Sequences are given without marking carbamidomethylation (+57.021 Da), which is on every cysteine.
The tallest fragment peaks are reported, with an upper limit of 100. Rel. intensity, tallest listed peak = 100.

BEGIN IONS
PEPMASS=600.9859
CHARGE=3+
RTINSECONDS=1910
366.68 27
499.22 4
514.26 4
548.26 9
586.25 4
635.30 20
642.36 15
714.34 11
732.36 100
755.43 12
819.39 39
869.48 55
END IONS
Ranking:
  LKAEEALNISPSAENSK (90%)
PTMs: none
Chemical formula: C76H129N21O29
Order not fixed by the main ion series: L1-A6, A13-K17
Assignments: 366.68 -> y7++; 499.22 -> internal PSAEN; 548.26 -> y5+; 586.25 -> internal PSAENS; 635.30 -> y6+; 642.36 -> b6+; 714.34 -> y7-H2O+; 732.36 -> y7+; 755.43 -> b7+; 819.39 -> y8+; 869.48 -> b8+

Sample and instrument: The sample is from Arabidopsis thaliana. Protease used: trypsin. MS/MS acquired on Q Exactive.